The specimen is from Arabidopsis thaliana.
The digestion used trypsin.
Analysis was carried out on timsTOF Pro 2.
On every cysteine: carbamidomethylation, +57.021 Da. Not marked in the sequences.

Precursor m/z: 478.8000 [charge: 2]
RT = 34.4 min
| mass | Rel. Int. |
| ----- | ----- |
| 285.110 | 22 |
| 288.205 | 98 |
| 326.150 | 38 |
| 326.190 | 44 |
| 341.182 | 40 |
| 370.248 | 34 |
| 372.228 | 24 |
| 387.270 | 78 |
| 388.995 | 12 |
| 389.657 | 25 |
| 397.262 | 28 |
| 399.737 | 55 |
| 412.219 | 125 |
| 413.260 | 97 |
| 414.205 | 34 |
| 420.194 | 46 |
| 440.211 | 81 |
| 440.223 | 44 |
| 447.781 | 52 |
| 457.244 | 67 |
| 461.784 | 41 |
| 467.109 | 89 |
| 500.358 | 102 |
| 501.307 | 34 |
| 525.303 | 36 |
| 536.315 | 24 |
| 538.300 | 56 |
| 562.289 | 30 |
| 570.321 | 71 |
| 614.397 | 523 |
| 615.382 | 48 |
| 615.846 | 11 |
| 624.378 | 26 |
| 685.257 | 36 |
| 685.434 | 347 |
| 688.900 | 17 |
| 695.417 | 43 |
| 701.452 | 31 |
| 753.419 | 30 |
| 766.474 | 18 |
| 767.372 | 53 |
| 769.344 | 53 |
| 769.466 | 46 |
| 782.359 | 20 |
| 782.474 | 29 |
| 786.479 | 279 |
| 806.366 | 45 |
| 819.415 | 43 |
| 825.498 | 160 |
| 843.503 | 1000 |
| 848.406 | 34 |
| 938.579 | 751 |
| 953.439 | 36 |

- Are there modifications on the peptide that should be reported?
  No reportable modification.

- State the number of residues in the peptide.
  Its length is 9 residues.

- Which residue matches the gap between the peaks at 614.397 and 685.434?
  Subtraction gives 71.037, which matches the residue mass of alanine (A) (71.037).

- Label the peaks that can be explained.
  y2 +LR at 288.205; y3 +V at 387.270; y4 +I at 500.358; y5 +N at 614.397; y6 +A at 685.434; y7 +T at 786.479; y8 +G at 843.503; b5 at 457.244; b6 +I at 570.321; b8 +VL at 782.474; y3-NH3 at 370.248; y7-NH3 at 769.466; y8-H2O at 825.498; b5-NH3 at 440.211

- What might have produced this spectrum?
  IGTANIVLR (confidence 0.99)

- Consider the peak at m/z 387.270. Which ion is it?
  Assignment for m/z 387.270: y3, i.e. the last 3 residues (VLR), charge 1+.

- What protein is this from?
  Proliferating cellular nuclear antigen 1 (PCNA, Q9M7Q7), residues 175 to 183; number of other genes with the same peptide: 1.